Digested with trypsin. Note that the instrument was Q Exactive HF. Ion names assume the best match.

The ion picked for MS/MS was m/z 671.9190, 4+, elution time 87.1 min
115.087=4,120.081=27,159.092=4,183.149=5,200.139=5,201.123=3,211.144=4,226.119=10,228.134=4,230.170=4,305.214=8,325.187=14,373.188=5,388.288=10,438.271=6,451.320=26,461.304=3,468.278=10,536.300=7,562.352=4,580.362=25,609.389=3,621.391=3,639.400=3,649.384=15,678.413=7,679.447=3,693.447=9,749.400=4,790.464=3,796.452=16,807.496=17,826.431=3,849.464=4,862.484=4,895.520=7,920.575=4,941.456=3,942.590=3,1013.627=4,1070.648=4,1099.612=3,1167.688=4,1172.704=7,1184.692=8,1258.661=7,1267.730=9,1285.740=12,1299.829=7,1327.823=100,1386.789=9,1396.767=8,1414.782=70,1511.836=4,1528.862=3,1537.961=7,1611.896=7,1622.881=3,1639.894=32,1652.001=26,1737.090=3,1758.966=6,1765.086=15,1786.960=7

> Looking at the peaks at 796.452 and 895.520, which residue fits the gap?
The peaks are 99.068 apart, matching valine (V) with residue mass 99.068.

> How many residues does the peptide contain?
It contains 16 residues.

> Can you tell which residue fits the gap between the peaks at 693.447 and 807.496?
The match is asparagine (N): gap 114.049, residue mass 114.043.

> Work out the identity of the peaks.
b7 (1327.82); F immonium (120.08); y1 (451.32); b10 (1652.00); y2 (580.36); y4 (807.50); b5 (796.45); b4 (649.38); b11 (1765.09); int(PIN) (325.19); y3 (693.45); whole tag (305.21); a7 (1299.83); b9 (1537.96); b6 (895.52); b3 (536.30); int(PINI) (438.27); int(IN-28) (200.14); int(PI-28) (183.15); int(IN) (228.13); y2-18 (562.35); int(PI) (211.14); y5 (920.58); a4 (621.39); y4-17 (790.46); a11 (1737.09); int(FVK[TMTpro]) (679.45)

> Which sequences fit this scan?
[TMTpro]-SSGIFVK[TMTpro]PINIINLEK[TMTpro]
P(correct): 99%
Close rivals: nothing close

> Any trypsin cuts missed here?
No, none.